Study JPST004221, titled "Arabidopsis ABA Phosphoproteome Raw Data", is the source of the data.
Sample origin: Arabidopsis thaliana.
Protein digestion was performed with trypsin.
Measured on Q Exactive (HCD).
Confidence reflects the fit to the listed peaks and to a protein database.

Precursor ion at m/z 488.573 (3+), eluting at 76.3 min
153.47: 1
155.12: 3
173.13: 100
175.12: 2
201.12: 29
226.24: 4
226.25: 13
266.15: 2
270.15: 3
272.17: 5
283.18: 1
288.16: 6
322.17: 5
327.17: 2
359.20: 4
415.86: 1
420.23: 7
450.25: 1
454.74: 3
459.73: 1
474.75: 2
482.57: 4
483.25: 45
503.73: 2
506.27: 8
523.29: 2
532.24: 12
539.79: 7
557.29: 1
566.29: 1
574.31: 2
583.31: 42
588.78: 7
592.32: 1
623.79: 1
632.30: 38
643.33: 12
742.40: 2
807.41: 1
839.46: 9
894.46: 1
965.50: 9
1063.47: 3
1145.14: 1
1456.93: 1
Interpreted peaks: y1 at 175.12; y2 at 272.17; y3 at 359.20; y4 at 506.27; y5 at 643.33; y5++ at 322.17; y6 at 742.40; y7 at 839.46; y7++ at 420.23; y8++ at 503.73; y9 at 1063.47; y9++ at 532.24; y10++ at 588.78; y11++ at 632.30; b2 at 201.12; b3 at 288.16; y8-H3PO4++ at 454.74; y9-H3PO4 at 965.50; y9-H3PO4++ at 483.25; y10-H3PO4++ at 539.79; y11-H3PO4++ at 583.31; b3-H2O at 270.15; a2 at 173.13; p-H2O+++ at 482.57
Candidate peptides:
- SLSIGS[+79.9663]PVHFSPR	very high
Mods: phosphorylation on S6; Molecular formula: C62H99N18O21P; Monoisotopic mass: 1462.6970 Da; Bond coverage: 11 of 12; Order taken from the database: S1-L2